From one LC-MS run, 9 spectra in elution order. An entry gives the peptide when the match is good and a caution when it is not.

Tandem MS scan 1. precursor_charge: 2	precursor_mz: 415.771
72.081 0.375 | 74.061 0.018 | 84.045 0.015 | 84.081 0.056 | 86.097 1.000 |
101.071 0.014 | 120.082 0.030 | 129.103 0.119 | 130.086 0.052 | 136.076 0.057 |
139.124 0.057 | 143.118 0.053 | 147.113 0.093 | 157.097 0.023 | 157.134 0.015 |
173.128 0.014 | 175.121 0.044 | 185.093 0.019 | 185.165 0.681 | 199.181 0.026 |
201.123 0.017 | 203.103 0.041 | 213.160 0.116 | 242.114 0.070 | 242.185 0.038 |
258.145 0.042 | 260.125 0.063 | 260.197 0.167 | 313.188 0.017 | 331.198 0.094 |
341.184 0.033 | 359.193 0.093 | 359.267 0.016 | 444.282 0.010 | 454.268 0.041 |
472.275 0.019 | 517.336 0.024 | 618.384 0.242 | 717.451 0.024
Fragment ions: 147.113 = y1+, 260.197 = y2+, 359.267 = y3+, 517.336 = y5+, 618.384 = y6+, 717.451 = y7+, 213.160 = b2+, 472.275 = b5+, 129.103 = y1-H2O+, 130.086 = y1-NH3+, 242.185 = y2-H2O+, 454.268 = b5-H2O+, 185.165 = a2+, 444.282 = a5+, 157.097 = internal-GV, 173.128 = internal-VT-CO, 185.093 = internal-TT-H2O, 201.123 = internal-VT, 203.103 = internal-TT, 242.114 = internal-TTG-H2O, 258.145 = internal-TGV, 260.125 = internal-TTG, 359.193 = internal-VTTG, 72.081 = imm. V, 74.061 = imm. T, 84.081 = imm. K-NH3, 86.097 = imm. L/I
Leading candidate: LVTTGVLK
Probability correct: 85%
Formula: C38H71N9O11 | Calculated mass: 829.5273 Da

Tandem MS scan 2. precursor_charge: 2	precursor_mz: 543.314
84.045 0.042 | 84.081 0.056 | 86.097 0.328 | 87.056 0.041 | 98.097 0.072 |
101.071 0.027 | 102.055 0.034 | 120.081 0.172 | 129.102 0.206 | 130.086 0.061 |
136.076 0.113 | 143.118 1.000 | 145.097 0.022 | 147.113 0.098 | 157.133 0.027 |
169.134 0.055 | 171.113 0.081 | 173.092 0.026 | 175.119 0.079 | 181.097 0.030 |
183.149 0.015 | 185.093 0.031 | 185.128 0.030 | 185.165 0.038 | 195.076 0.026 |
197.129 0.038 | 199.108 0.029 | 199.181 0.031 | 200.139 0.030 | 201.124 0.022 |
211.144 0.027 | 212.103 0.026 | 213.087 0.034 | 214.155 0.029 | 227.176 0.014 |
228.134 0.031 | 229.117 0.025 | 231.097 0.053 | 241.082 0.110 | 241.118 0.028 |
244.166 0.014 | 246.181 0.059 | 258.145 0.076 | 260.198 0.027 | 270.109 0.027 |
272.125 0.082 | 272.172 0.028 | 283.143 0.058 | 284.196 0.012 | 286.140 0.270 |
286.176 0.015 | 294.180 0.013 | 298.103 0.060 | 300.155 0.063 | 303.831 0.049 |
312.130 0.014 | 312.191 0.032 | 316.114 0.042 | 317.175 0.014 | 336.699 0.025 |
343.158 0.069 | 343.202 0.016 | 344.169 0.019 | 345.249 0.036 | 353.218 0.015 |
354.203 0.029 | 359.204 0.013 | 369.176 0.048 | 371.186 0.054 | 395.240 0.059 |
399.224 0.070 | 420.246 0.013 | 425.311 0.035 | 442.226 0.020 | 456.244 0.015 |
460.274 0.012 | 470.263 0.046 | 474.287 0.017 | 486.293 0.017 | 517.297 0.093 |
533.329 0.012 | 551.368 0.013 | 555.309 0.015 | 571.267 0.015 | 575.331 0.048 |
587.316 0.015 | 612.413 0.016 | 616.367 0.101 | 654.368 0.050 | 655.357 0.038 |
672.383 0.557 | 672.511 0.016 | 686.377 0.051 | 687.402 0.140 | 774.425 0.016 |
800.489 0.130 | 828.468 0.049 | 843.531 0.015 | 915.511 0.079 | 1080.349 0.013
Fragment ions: 147.113 = y1+, 246.181 = y2+, 345.249 = y3+, 460.274 = y4+, 517.297 = y5+, 616.367 = y6+, 687.402 = y7+, 800.489 = y8+, 915.511 = y9+, 171.113 = b1+, 286.140 = b2+, 399.224 = b3+, 470.263 = b4+, 129.102 = y1-H2O+, 130.086 = y1-NH3+, 143.118 = a1+, 258.145 = a2+, 157.133 = internal-LA-CO, 185.128 = internal-LA, 201.124 = internal-DL-CO, 228.134 = internal-AVG, 229.117 = internal-DL, 272.125 = internal-VGD, 284.196 = internal-LAV, 300.155 = internal-DLA, 84.081 = imm. K-NH3, 86.097 = imm. L/I
Leading candidate: [Carbamidomethyl]-IDLAVGDVVK
Probability correct: 90%
Formula: C48H84N12O16 | Calculated mass: 1084.6128 Da | Species: Mus musculus

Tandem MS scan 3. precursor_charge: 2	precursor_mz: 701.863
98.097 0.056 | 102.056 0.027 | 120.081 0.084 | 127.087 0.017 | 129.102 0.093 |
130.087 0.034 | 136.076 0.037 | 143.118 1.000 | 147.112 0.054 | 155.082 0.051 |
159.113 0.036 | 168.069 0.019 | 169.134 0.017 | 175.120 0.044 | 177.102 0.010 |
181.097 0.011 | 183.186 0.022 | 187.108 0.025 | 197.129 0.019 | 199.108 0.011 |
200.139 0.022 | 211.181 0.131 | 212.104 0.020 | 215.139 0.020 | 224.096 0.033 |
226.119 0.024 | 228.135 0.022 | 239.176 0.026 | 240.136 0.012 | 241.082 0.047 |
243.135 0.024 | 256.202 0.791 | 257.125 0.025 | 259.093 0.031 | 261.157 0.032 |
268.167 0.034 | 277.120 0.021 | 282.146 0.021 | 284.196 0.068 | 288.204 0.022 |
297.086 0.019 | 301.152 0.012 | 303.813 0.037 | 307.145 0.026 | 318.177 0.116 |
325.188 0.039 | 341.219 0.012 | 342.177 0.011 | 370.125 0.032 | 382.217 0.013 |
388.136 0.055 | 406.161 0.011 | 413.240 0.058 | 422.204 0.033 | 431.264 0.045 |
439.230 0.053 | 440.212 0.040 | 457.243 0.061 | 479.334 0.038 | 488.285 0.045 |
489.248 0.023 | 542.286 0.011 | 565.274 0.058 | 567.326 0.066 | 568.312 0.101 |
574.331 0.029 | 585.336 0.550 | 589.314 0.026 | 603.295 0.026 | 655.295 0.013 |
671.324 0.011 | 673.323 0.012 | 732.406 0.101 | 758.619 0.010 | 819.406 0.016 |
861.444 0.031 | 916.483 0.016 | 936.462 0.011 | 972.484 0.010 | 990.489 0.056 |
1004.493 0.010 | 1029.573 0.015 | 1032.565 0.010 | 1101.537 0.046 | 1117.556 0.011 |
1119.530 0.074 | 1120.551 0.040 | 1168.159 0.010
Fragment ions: 147.112 = y1+, 261.157 = y2+, 318.177 = y3+, 431.264 = y4+, 488.285 = y5+, 585.336 = y6+, 732.406 = y7+, 861.444 = y8+, 990.489 = y9+, 1119.530 = y10+, 284.196 = b2+, 413.240 = b3+, 542.286 = b4+, 671.324 = b5+, 129.102 = y1-H2O+, 130.087 = y1-NH3+, 301.152 = y3-NH3+, 568.312 = y6-NH3+, 1101.537 = y10-H2O+, 143.118 = a1+, 256.202 = a2+, 127.087 = internal-PG-CO, 155.082 = internal-PG, 215.139 = internal-IE-CO, 228.135 = internal-GIG, 241.082 = internal-EE-H2O, 243.135 = internal-IE, 259.093 = internal-EE, 268.167 = internal-PGI, 277.120 = internal-EF, 325.188 = internal-PGIG, 342.177 = internal-GIGN, 370.125 = internal-EEE-H2O, 388.136 = internal-EEE, 406.161 = internal-EEF, 439.230 = internal-PGIGN, 102.056 = imm. E, 120.081 = imm. F
Leading candidate: [Carbamidomethyl]-LIEEEFPGIGNK
Probability correct: 75%

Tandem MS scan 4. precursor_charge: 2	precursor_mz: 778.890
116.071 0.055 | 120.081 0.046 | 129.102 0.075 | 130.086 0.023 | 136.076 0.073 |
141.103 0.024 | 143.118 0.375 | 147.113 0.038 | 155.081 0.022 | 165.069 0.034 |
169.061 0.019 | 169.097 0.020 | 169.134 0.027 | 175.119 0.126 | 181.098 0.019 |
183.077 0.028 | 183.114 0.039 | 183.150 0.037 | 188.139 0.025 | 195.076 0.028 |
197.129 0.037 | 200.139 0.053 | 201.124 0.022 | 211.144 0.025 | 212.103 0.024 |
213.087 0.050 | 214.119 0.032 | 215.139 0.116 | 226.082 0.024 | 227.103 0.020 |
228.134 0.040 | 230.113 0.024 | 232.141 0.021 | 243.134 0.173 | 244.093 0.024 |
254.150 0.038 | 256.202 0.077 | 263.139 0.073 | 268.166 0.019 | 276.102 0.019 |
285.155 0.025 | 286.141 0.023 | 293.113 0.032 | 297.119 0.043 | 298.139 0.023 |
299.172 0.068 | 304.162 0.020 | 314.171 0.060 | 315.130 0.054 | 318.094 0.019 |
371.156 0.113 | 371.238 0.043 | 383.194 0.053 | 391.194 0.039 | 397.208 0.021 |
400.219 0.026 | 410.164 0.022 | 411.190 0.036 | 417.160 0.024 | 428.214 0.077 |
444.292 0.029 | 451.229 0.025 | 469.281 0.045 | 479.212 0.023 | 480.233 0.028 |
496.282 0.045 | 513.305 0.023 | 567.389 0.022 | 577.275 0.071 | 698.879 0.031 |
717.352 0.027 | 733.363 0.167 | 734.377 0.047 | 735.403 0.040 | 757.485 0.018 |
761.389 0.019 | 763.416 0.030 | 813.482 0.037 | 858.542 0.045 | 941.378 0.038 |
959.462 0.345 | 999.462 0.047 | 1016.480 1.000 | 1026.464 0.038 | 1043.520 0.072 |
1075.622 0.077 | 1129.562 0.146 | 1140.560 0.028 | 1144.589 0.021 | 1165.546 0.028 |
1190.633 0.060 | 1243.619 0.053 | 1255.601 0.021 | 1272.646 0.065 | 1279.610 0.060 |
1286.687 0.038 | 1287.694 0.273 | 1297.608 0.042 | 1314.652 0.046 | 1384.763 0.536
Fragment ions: 175.119 = y1+, 304.162 = y2+, 391.194 = y3+, 577.275 = y4+, 733.363 = y6+, 959.462 = y8+, 480.233 = y8++, 1016.480 = y9+, 1129.562 = y10+, 1243.619 = y11+, 1314.652 = y12+, 243.134 = b2+, 314.171 = b3+, 428.214 = b4+, 999.462 = y9-NH3+, 1297.608 = y12-NH3+, 411.190 = b4-NH3+, 215.139 = a2+, 400.219 = a4+, 268.166 = internal-IGP, 285.155 = internal-NIG, 286.141 = internal-EGV, 297.119 = internal-EAN-H2O, 299.172 = internal-ANI, 315.130 = internal-EAN, 383.194 = internal-PEGV, 397.208 = internal-IGPE
Leading candidate: LEANIGPEGVWSER
Probability correct: 99%
Formula: C68H105N19O23 | Calculated mass: 1555.7631 Da | Species: Mus musculus | Termini: one end was not made by the enzyme

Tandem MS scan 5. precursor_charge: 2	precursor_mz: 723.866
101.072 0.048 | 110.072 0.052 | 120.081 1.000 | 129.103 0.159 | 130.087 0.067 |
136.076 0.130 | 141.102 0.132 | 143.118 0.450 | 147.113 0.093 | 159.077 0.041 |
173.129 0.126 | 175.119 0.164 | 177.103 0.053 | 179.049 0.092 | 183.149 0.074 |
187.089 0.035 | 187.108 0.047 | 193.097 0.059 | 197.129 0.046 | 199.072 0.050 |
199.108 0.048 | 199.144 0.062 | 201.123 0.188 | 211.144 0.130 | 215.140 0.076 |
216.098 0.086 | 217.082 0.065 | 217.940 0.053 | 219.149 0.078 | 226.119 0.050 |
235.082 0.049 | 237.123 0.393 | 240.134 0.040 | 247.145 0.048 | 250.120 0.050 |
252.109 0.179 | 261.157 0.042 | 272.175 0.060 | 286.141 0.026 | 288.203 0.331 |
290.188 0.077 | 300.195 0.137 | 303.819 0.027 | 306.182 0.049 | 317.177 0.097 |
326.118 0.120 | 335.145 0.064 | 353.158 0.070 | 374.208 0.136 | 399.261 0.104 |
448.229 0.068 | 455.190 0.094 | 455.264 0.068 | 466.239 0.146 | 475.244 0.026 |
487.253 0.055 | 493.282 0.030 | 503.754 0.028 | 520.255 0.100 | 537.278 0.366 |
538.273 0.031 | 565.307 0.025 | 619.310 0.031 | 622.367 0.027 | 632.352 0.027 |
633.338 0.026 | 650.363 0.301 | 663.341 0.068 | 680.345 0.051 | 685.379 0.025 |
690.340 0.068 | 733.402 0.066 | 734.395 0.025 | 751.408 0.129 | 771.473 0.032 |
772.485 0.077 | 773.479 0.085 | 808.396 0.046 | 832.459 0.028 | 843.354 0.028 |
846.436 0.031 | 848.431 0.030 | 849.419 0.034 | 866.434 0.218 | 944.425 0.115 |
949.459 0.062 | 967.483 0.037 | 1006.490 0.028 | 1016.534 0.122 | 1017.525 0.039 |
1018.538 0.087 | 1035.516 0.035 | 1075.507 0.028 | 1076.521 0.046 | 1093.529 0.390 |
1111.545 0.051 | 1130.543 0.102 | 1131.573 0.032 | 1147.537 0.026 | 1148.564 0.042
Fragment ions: 237.123 = y2+, 252.109 = b2+, 353.158 = b3+, 466.239 = b4+, 537.278 = b5+, 650.363 = b6+, 751.408 = b7+, 866.434 = b8+, 967.483 = b9+, 1111.545 = b11+, 235.082 = b2-NH3+, 335.145 = b3-H2O+, 448.229 = b4-H2O+, 520.255 = b5-NH3+, 632.352 = b6-H2O+, 633.338 = b6-NH3+, 733.402 = b7-H2O+, 848.431 = b8-H2O+, 849.419 = b8-NH3+, 475.244 = b9-H2O++, 1006.490 = b10-H2O+, 503.754 = b10-H2O++, 1093.529 = b11-H2O+, 622.367 = a6+, 159.077 = internal-TG, 187.108 = internal-SV, 197.129 = internal-TL-H2O, 199.072 = internal-TD-H2O, 215.140 = internal-TL, 217.082 = internal-TD, 219.149 = internal-VF-CO, 247.145 = internal-VF, 399.261 = internal-TLAL, 110.072 = imm. H, 120.081 = imm. F
Leading candidate: NHTLALTDTGSVFA
Probability correct: 99%
Formula: C63H99N17O22 | Calculated mass: 1445.7151 Da | Species: Mus musculus | Termini: one end was not made by the enzyme

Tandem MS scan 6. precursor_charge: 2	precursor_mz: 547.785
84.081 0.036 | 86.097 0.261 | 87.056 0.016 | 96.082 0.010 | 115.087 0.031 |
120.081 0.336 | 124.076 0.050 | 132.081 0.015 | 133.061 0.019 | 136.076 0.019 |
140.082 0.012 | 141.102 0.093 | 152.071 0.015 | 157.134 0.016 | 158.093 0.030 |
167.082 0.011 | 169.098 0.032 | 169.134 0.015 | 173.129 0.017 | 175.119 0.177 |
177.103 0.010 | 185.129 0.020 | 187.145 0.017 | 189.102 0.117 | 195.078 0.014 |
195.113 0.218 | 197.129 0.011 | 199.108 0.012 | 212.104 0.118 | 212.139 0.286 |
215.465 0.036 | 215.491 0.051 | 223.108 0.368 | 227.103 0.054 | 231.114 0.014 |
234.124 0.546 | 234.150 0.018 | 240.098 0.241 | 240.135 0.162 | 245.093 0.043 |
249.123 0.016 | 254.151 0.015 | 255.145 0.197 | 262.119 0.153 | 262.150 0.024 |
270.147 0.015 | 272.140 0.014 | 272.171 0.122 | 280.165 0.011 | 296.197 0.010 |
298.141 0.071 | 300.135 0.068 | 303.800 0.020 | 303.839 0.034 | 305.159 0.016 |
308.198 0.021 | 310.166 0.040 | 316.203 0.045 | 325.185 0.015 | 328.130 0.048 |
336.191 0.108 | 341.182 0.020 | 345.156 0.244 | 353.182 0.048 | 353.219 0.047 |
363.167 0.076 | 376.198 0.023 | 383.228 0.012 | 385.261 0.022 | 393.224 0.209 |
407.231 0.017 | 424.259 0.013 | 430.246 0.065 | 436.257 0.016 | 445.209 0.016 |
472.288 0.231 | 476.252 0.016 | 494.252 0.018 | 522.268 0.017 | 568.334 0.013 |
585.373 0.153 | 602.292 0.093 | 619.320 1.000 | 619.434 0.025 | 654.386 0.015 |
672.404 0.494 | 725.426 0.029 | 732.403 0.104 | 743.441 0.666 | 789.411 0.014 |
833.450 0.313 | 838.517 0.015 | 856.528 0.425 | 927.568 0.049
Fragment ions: 175.119 = y1+, 393.224 = y3+, 522.268 = y4+, 619.320 = y5+, 310.166 = y5++, 732.403 = y6+, 833.450 = y7+, 262.119 = b2+, 363.167 = b3+, 476.252 = b4+, 158.093 = y1-NH3+, 305.159 = y2-NH3+, 376.198 = y3-NH3+, 602.292 = y5-NH3+, 345.156 = b3-H2O+, 87.056 = a1+, 234.124 = a2+, 199.108 = internal-PE-CO, 227.103 = internal-PE, 231.114 = internal-FT-H2O, 249.123 = internal-FT, 298.141 = internal-PEA, 445.209 = internal-PEAF, 86.097 = imm. L/I, 120.081 = imm. F
Leading candidate: [Carbamidomethyl]-GFTIPEAFR
Probability correct: 65%

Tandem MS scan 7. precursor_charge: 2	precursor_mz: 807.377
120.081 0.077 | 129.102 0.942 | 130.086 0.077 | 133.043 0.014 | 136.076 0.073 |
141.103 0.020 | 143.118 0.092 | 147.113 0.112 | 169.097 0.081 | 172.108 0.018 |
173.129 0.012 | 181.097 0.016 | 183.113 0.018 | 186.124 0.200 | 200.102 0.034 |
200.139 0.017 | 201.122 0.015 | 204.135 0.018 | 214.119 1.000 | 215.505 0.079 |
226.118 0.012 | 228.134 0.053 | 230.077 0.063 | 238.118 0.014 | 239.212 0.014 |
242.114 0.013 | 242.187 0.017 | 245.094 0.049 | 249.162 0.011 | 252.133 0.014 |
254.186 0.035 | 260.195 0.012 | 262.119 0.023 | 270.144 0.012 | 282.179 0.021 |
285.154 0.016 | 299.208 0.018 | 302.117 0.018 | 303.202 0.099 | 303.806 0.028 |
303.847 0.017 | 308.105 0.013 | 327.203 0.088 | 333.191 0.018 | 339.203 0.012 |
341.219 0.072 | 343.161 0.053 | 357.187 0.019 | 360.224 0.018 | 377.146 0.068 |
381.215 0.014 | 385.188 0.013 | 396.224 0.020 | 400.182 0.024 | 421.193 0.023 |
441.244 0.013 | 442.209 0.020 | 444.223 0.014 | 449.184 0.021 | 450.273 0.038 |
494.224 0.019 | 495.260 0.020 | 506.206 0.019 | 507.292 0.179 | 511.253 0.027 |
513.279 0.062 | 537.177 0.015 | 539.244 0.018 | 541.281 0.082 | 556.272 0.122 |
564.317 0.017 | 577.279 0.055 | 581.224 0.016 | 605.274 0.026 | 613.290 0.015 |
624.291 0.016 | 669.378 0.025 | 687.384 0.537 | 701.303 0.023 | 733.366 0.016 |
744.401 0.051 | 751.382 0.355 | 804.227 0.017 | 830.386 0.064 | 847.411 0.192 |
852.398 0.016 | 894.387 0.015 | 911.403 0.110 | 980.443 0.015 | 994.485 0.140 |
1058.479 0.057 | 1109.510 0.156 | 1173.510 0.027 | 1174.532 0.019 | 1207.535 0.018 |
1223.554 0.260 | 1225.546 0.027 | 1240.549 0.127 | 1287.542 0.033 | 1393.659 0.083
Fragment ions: 147.113 = y1+, 303.202 = y3+, 450.273 = y4+, 507.292 = y5+, 751.382 = y7+, 911.403 = y8+, 1058.479 = y9+, 1173.510 = y10+, 1287.542 = y11+, 214.119 = b2+, 327.203 = b3+, 441.244 = b4+, 556.272 = b5+, 130.086 = y1-NH3+, 687.384 = y7-CH4SO+, 847.411 = y8-CH4SO+, 894.387 = y8-NH3+, 994.485 = y9-CH4SO+, 1109.510 = y10-CH4SO+, 1223.554 = y11-CH4SO+, 1393.659 = y13-CH4SO+, 539.244 = b5-NH3+, 129.102 = a1+, 186.124 = a2+, 299.208 = a3+, 200.139 = internal-IN-CO, 228.134 = internal-IN, 230.077 = internal-ND, 245.094 = internal-PM[Oxidation], 262.119 = internal-GFG, 285.154 = internal-GIN, 302.117 = internal-PM[Oxidation]G, 308.105 = internal-FC[Carbamidomethyl], 343.161 = internal-IND, 377.146 = internal-NDF, 400.182 = internal-GIND, 449.184 = internal-PM[Oxidation]GF, 506.206 = internal-PM[Oxidation]GFG, 537.177 = internal-NDFC[Carbamidomethyl], 605.274 = internal-PM[Oxidation]GFGV, 120.081 = imm. F, 133.043 = imm. C(cam)
Leading candidate: [Carbamidomethyl]-VGINDFC[Carbamidomethyl]PM[Oxidation]GFGVK
Probability correct: 50%
Alternative assignments: [Carbamidomethyl]-VGINDFC[Carbamidomethyl]P[Oxidation]MGFGVK (20%)

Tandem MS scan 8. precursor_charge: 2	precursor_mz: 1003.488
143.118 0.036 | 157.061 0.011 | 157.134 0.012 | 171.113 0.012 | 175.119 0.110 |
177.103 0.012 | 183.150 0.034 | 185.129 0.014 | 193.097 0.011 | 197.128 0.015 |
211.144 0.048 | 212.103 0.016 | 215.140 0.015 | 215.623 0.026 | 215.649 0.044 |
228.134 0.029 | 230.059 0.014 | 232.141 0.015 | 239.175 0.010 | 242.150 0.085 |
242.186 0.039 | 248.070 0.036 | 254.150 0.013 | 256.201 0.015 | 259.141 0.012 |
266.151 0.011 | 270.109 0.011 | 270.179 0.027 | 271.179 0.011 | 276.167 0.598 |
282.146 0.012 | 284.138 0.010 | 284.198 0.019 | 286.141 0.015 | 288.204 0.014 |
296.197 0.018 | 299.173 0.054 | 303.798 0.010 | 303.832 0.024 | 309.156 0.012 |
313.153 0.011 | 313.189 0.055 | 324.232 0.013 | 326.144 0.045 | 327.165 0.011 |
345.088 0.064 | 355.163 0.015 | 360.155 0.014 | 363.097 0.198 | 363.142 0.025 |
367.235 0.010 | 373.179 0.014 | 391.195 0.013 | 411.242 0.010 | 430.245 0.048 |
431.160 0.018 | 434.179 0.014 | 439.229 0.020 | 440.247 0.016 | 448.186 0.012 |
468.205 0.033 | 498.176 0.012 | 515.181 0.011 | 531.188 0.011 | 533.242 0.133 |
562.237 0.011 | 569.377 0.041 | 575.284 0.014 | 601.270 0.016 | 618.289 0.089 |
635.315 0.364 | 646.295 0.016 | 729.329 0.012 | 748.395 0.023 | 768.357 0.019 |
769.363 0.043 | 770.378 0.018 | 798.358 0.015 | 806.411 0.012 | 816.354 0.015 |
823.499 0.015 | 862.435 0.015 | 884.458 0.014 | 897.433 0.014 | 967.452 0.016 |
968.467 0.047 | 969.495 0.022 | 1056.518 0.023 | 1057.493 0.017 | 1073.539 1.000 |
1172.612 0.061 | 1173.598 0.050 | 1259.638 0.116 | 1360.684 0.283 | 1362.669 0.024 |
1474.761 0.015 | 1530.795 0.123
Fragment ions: 175.119 = y1+, 276.167 = y2+, 391.195 = y3+, 635.315 = y5+, 748.395 = y6+, 862.435 = y7+, 1073.539 = y9+, 1172.612 = y10+, 1259.638 = y11+, 1360.684 = y12+, 1530.795 = y14+, 248.070 = b2+, 363.097 = b3+, 259.141 = y2-NH3+, 373.179 = y3-H2O+, 618.289 = y5-NH3+, 1056.518 = y9-NH3+, 230.059 = b2-H2O+, 345.088 = b3-H2O+, 729.329 = b7-H2O+, 816.354 = b8-H2O+, 143.118 = internal-LG-CO, 171.113 = internal-LG, 183.150 = internal-IP-CO, 197.128 = internal-VP, 211.144 = internal-IP, 212.103 = internal-PN, 215.140 = internal-LT, 228.134 = internal-NI, 284.198 = internal-LGL, 286.141 = internal-DLG, 326.144 = internal-PNN, 360.155 = internal-PFD, 439.229 = internal-PNNI
Leading candidate: C[Carbamidomethyl]SDLGLTSVPNNIPFDTR
Probability correct: 99%
Formula: C85H136N24O30S | Calculated mass: 2004.9575 Da | Species: Mus musculus | Termini: one end was not made by the enzyme

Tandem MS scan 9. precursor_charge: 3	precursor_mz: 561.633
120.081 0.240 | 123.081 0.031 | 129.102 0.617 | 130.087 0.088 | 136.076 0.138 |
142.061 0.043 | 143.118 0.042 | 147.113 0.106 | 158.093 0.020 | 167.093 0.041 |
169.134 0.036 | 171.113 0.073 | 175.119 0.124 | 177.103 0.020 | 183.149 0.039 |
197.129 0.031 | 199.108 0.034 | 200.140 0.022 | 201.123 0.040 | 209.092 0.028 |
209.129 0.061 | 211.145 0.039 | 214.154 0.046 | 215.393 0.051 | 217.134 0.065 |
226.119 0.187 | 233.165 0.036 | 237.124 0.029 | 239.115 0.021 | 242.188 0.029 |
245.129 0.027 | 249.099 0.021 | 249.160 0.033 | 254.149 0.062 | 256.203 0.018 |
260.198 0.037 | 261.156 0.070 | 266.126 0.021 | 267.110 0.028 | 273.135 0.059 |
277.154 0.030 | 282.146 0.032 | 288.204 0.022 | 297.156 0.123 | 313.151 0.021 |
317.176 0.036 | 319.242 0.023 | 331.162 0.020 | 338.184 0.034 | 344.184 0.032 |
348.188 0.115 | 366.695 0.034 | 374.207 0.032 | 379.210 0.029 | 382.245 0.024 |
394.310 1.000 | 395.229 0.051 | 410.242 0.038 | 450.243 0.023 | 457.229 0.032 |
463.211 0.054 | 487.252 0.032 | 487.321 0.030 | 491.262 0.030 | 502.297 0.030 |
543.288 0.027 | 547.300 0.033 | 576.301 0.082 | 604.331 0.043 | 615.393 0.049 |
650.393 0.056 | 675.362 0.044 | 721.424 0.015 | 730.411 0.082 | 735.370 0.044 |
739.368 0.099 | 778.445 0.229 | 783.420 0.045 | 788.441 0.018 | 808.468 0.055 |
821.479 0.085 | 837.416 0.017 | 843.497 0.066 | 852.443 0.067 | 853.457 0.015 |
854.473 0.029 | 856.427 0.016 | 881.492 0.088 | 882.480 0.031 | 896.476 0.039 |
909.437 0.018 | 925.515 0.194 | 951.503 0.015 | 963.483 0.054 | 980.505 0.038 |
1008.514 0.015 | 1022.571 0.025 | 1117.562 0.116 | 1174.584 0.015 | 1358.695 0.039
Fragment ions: 147.113 = y1+, 261.156 = y2+, 348.188 = y3+, 463.211 = y4+, 576.301 = y5+, 739.368 = y6+, 852.443 = y7+, 980.505 = y8+, 1117.562 = y9+, 254.149 = b2+, 130.087 = y1-NH3+, 331.162 = y3-NH3+, 963.483 = y8-NH3+, 129.102 = a1+, 297.156 = internal-PQA, 379.210 = internal-IHQ, 410.242 = internal-PQAI, 450.243 = internal-QAIH, 547.300 = internal-PQAIH, 675.362 = internal-PQAIHQ, 136.076 = imm. Y
Leading candidate: [Carbamidomethyl]-VPQAIHQLYLDSNK
Probability correct: 70%

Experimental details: The analysed material came from Mus musculus. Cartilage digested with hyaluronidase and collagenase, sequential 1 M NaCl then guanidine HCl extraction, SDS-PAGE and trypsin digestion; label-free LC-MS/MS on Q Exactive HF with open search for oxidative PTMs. Sample details: strain: C57BL/6; material: knee joint cartilage; health: osteoarthritis (anterior cruciate ligament transection). Peptides were produced with trypsin as the protease. The instrument used was Q Exactive HF.